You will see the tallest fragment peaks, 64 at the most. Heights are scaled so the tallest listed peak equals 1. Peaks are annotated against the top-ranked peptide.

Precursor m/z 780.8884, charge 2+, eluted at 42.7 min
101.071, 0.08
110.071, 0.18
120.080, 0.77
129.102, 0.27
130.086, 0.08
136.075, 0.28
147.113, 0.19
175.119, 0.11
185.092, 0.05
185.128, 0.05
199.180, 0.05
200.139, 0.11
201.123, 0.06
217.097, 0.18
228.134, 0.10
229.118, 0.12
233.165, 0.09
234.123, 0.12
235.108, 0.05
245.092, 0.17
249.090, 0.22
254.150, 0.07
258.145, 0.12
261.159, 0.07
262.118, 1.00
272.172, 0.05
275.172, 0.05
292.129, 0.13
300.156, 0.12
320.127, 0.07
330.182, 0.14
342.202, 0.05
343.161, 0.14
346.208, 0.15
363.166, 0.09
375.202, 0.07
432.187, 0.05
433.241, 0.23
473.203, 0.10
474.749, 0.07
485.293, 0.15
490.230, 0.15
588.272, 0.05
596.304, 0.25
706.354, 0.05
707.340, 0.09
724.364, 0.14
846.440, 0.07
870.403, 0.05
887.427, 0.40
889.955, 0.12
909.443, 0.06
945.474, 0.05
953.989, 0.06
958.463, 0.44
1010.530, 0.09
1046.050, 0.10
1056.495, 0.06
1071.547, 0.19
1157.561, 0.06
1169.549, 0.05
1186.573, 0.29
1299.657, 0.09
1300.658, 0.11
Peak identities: 147.113 = y1+ | 275.172 = y2+ | 346.208 = y3+ | 433.241 = y4+ | 596.304 = y5+ | 724.364 = y6+ | 887.427 = y7+ | 958.463 = y8+ | 1071.547 = y9+ | 1186.573 = y10+ | 1299.657 = y11+ | 262.118 = b2+ | 375.202 = b3+ | 490.230 = b4+ | 129.102 = y1-H2O+ | 130.086 = y1-NH3+ | 258.145 = y2-NH3+ | 706.354 = y6-H2O+ | 707.340 = y6-NH3+ | 870.403 = y7-NH3+ | 1169.549 = y10-NH3+ | 245.092 = b2-NH3+ | 473.203 = b4-NH3+ | 234.123 = a2+ | 185.128 = int LA | 200.139 = int NI-CO | 201.123 = int ID-CO | 228.134 = int NI | 229.118 = int ID | 235.108 = int AY | 292.129 = int YQ | 300.156 = int DLA | 342.202 = int IDL | 343.161 = int NID | 363.166 = int AYQ | 101.071 = Q immonium | 120.080 = F immonium | 136.075 = Y immonium | 1300.658 = y11+ M+1
Match: FNIDLAYQYSAQK (very high)
PTMs: none; Formula: C72H105N17O22; Monoisotopic mass: 1559.7620 Da; Precursor error: +0.2 ppm; Intensity explained: 75%; Bonds covered: 11 of 12; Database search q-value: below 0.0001; Order not shown by the fragments: F1-N2

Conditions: The sample was taken from Prevotella intermedia ATCC 25611 = DSM 20706. The sample: strain: ATCC 25611; medium: brain-heart infusion and tryptic soy broth with hemin, vitamin K and cysteine; time: 24 h growth. The protease here was trypsin. Measurements were performed with Orbitrap Fusion Lumos as the instrument.